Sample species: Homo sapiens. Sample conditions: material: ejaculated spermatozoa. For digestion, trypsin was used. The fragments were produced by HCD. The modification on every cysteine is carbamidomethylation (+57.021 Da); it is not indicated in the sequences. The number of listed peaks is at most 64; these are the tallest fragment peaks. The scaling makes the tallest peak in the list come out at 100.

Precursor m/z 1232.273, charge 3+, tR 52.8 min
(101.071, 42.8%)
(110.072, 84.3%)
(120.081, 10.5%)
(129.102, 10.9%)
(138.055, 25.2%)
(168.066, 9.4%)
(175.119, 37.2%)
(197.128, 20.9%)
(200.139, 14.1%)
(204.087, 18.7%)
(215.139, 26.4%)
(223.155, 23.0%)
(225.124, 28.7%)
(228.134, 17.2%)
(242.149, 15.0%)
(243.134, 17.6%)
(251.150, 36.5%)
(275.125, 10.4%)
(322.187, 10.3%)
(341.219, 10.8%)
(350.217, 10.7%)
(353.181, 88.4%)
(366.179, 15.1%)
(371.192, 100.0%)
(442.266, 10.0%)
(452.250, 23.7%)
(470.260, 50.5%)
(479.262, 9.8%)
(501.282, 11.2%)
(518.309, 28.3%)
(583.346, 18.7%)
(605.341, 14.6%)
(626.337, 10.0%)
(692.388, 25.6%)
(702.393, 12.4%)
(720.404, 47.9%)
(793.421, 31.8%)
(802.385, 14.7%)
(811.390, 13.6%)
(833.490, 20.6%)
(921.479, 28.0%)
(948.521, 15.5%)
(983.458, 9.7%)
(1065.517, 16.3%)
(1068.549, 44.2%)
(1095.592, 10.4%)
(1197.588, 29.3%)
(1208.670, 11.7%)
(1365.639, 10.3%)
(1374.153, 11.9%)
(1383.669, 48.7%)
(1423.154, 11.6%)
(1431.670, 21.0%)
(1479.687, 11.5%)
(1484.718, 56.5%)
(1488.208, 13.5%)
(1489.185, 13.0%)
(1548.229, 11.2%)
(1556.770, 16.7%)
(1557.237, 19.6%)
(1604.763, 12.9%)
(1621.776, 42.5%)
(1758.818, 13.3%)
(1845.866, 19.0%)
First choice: ELQVLHIDFLNQDNAVSHHTWEFQTSSPVFR [0.99]
Modifications: none; Theoretical neutral mass: 3693.7964 Da; Backbone bonds with an ion: 22 of 30; Observed mass: 3693.797 Da
Fragment matches: 175.119 = y1 +R, 322.187 = y2 +F, 518.309 = y4 +PV, 605.341 = y5 +S, 793.421 = y7 +TS, 921.479 = y8 +Q, 1068.549 = y9 +F, 1197.588 = y10 +E, 1383.669 = y11 +W, 1484.718 = y12 +T, 1621.776 = y13 +H, 811.390 = y13(2+), 1845.866 = y15 +SH, 1065.517 = y18(2+) +NAV, 1374.153 = y23(2+), 1431.670 = y24(2+) +D, 1488.208 = y25(2+) +I, 243.134 = b2 +EL, 371.192 = b3 +Q, 470.260 = b4 +V, 583.346 = b5 +L, 720.404 = b6 +H, 833.490 = b7 +I, 948.521 = b8 +D, 1095.592 = b9 +F, 1208.670 = b10 +L, 501.282 = y4-NH3, 1604.763 = y13-NH3, 802.385 = y13-H2O(2+), 1423.154 = y24-NH3(2+), 1479.687 = y25-NH3(2+), 1548.229 = y26-NH3(2+), 225.124 = b2-H2O, 353.181 = b3-H2O, 452.250 = b4-H2O, 702.393 = b6-H2O, 215.139 = a2, 442.266 = a4, 197.128 = internal-PV, 200.139 = internal-QV-CO, 223.155 = internal-LH-CO, 228.134 = internal-QV, 242.149 = internal-LQ, 251.150 = internal-LH, 275.125 = internal-HH, 341.219 = internal-LQV, 350.217 = internal-VLH, 366.179 = internal-HID, 479.262 = internal-LHID, 101.071 = immonium Q, 110.072 = immonium H, 120.081 = immonium F